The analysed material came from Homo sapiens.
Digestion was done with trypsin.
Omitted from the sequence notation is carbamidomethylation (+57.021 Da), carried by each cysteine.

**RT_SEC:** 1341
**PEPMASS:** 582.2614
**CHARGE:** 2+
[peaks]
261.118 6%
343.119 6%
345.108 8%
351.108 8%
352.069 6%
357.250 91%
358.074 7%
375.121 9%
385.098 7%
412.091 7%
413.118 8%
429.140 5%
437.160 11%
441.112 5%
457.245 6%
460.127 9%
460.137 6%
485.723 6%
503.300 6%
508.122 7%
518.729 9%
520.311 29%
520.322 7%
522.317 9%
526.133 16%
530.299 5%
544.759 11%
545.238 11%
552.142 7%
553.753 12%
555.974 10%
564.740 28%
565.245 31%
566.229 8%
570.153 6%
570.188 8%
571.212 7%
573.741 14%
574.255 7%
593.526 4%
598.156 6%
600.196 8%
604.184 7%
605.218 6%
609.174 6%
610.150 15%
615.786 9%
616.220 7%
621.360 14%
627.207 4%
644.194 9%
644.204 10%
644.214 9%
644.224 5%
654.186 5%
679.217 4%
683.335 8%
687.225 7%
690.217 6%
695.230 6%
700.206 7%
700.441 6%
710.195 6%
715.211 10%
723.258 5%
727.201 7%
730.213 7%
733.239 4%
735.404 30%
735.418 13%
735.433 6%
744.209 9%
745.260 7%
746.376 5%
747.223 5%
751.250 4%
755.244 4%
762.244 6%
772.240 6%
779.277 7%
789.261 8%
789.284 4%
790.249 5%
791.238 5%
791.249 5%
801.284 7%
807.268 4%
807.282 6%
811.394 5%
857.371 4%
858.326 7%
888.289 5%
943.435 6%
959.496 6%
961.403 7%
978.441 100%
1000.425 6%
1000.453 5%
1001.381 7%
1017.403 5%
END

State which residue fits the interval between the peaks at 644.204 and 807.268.
The gap equals 163.064 and corresponds to tyrosine (Y), which has a residue mass of 163.063.

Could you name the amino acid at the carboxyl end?
Lysine, written K.

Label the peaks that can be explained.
[(357.250, "y3"), (520.311, "y4"), (621.360, "y5"), (735.404, "y6"), (978.441, "y7"), (553.753, "y8 2+"), (644.204, "b5"), (807.268, "b6"), (1017.403, "b8"), (961.403, "y7-NH3"), (545.238, "y8-NH3 2+"), (412.091, "b3-NH3"), (526.133, "b4-NH3"), (789.261, "b6-H2O"), (790.249, "b6-NH3"), (779.277, "a6"), (573.741, "p-NH3 2+"), (791.249, "b6-NH3 M+1")]

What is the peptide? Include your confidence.
- GQY[+79.9663]NTYPIK (confidence 99%)

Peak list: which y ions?
y3, y4, y5, y6, y7 and y8.

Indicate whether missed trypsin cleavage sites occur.
Zero.